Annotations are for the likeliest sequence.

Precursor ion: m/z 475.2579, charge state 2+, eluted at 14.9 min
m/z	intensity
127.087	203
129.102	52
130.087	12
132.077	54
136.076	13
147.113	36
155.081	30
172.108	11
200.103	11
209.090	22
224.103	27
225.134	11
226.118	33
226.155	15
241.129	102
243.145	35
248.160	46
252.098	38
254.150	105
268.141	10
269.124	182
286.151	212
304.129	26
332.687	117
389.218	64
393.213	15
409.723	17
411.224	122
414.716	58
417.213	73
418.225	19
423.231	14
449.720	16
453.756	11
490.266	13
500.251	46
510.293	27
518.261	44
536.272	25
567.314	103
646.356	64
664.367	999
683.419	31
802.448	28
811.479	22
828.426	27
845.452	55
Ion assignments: 127.09 int. PG-CO | 129.10 y1-H2O | 130.09 y1-NH3 | 136.08 imm Y | 147.11 y1 | 155.08 int. PG | 248.16 y2 | 254.15 int. PGV | 268.14 b2-H2O | 269.12 b2-NH3 | 286.15 b2 | 332.69 y6 2+ | 393.21 y3-H2O | 409.72 y7-NH3 2+ | 411.22 y3 | 417.21 int. PGVY | 510.29 y4 | 518.26 int. PGVYT | 567.31 y5 | 646.36 y6-H2O | 664.37 y6
Best candidate: NK[Carbamyl]PGVYTK
ID confidence: favoured
Alternatives: [Carbamyl]-NKPGVYTK, outside chance
Observed mass: 948.501 Da

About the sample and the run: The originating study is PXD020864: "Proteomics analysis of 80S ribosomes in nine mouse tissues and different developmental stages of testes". The specimen is from Mus musculus. The sample: material: kidney; time: adult; extract: 80S ribosome (monosome) proteins. Proteins were proteolysed with trypsin. Instrument = Orbitrap Fusion Lumos; fragmentation = HCD.